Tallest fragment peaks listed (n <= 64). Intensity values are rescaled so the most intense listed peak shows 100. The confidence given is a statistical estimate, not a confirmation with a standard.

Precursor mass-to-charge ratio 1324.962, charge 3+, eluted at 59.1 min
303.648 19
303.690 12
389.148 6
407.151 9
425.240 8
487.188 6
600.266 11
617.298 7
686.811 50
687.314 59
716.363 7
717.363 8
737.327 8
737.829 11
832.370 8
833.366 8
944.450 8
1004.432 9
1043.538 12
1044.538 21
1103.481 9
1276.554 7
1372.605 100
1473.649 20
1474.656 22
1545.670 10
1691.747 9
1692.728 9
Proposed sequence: QYDPIVDLVQGVTADNYFGSVFATPGDVD(cam)NNDNSLR (0.20); alternatively QYDPIVDLVQGVTADNYFGSVFATPGDVDNND(cam)NSLR (0.20)
Measured neutral mass: 3971.864 Da
Peak annotations (best match): 389.148 (b3-H2O), 407.151 (b3), 425.240 (DPIV internal), 487.188 (b4-NH3), 600.266 (b5-NH3), 617.298 (b5), 686.811 (y12++), 687.314 (y12++ M+1), 716.363 (b6), 737.327 (y13++), 737.829 (y13++ M+1), 1004.432 (y8), 1043.538 (b9), 1372.605 (y12), 1473.649 (y13), 1474.656 (y13 M+1), 1691.747 (y15)

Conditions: organism=Burkholderia sp. H5.7(2011). The protease used was trypsin. The mass spectrometer was Q Exactive.